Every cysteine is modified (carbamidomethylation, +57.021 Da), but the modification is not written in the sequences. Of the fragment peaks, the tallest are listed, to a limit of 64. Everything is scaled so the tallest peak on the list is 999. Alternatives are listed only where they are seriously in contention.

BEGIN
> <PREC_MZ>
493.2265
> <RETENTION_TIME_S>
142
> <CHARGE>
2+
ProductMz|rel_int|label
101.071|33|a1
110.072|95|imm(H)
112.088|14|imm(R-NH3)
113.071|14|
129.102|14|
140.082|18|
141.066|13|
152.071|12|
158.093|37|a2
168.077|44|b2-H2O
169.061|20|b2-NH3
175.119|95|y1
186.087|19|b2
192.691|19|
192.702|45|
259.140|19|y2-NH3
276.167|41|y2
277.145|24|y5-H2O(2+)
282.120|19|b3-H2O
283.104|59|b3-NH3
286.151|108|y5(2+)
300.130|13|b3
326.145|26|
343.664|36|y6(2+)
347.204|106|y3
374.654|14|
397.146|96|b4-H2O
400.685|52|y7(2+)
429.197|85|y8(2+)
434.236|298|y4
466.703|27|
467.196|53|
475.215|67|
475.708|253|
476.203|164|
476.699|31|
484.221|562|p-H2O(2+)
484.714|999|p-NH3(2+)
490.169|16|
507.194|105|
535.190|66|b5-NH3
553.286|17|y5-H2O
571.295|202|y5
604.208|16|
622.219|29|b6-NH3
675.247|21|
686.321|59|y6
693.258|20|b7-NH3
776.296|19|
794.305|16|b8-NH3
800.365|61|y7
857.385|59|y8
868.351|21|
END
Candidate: QGNDHSATR (prob. 99%)
PTMs: none
Molecular formula: C37H60N16O16
Calculated mass: 984.4373 Da
Error: +1.1 ppm
Bond coverage: 8 of 8
Residues the ladder does not order: none

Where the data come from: The origin of the sample is Homo sapiens. Sample conditions: material: blood plasma; clinical group: obesity; extract: undepleted plasma digest. Fragmentation = HCD.